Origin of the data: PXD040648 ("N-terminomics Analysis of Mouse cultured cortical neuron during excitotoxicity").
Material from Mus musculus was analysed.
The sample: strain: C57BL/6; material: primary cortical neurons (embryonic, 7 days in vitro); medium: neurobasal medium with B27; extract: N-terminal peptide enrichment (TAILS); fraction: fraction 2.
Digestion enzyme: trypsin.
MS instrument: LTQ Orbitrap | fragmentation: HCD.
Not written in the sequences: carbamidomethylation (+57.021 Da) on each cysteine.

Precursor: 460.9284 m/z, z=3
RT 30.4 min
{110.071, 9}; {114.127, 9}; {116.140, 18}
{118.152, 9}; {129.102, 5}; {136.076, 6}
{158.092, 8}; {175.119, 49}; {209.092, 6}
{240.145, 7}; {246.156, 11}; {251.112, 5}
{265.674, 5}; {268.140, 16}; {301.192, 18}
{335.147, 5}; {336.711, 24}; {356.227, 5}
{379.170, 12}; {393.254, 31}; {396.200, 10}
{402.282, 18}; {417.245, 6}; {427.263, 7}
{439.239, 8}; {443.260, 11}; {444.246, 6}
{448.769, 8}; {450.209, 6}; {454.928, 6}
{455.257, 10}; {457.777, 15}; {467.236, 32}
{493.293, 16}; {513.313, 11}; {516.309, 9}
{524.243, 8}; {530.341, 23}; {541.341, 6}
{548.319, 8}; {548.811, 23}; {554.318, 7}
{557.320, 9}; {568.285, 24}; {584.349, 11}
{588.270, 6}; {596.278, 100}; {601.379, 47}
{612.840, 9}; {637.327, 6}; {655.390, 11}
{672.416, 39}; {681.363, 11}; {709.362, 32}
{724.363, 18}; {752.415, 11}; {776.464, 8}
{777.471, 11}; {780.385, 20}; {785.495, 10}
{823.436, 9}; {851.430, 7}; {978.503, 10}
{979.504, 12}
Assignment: [Gln->pyro-Glu]-QVAAQDIRNKVR (prob. 0.65)
Ions assigned:
{110.071, 9} = ?; {114.127, 9} = ?; {116.140, 18} = ?
{118.152, 9} = ?; {129.102, 5} = ?; {136.076, 6} = ?
{158.092, 8} = y1-NH3; {175.119, 49} = y1; {209.092, 6} = ?
{240.145, 7} = ?; {246.156, 11} = ?; {251.112, 5} = ?
{265.674, 5} = ?; {268.140, 16} = ?; {301.192, 18} = ?
{335.147, 5} = ?; {336.711, 24} = y5²⁺; {356.227, 5} = ?
{379.170, 12} = ?; {393.254, 31} = y6²⁺; {396.200, 10} = ?
{402.282, 18} = y3; {417.245, 6} = ?; {427.263, 7} = ?
{439.239, 8} = ?; {443.260, 11} = ?; {444.246, 6} = ?
{448.769, 8} = ?; {450.209, 6} = ?; {454.928, 6} = precursor-H2O³⁺
{455.257, 10} = precursor-NH3³⁺; {457.777, 15} = ?; {467.236, 32} = ?
{493.293, 16} = ?; {513.313, 11} = ?; {516.309, 9} = ?
{524.243, 8} = ?; {530.341, 23} = ?; {541.341, 6} = ?
{548.319, 8} = ?; {548.811, 23} = ?; {554.318, 7} = ?
{557.320, 9} = ?; {568.285, 24} = ?; {584.349, 11} = ?
{588.270, 6} = ?; {596.278, 100} = b6; {601.379, 47} = ?
{612.840, 9} = ?; {637.327, 6} = ?; {655.390, 11} = y5-NH3
{672.416, 39} = y5; {681.363, 11} = ?; {709.362, 32} = b7
{724.363, 18} = ?; {752.415, 11} = ?; {776.464, 8} = ?
{777.471, 11} = ?; {780.385, 20} = ?; {785.495, 10} = y6
{823.436, 9} = ?; {851.430, 7} = ?; {978.503, 10} = ?
{979.504, 12} = b9